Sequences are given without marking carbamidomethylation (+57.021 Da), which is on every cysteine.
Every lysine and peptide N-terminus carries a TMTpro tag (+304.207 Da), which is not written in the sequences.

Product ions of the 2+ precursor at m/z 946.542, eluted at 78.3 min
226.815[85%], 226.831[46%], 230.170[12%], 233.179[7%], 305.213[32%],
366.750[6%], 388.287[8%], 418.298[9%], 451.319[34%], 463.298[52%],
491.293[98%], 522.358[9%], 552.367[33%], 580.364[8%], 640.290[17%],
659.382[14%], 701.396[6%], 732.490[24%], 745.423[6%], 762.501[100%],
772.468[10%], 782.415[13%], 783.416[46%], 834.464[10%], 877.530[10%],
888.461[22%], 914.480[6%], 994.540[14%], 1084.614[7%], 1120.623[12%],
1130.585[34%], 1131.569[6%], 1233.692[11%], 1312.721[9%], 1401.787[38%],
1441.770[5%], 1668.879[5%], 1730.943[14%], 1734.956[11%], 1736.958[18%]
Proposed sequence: WPALNEDPITK [very high, 99%]
Calculated mass: 1891.0700 Da; Intensity explained: 56%; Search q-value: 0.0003; Neutral mass: 1891.069 Da; Residues whose order the peaks leave open: P2-A3, N5-E6, P8-I9
Peak labels:
762.501  y4
491.293  b1
463.298  a1
1401.787  y10
1130.585  b7
451.319  y1
552.367  y2
305.213  whole tag
640.290  int PALNED
659.382  b3
1120.623  y7
1233.692  y8
772.468  b4
877.530  y5
701.396  y10²⁺
1441.770  b10

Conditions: The peptides come from proteins digested with trypsin. Spectra from Orbitrap Fusion Lumos.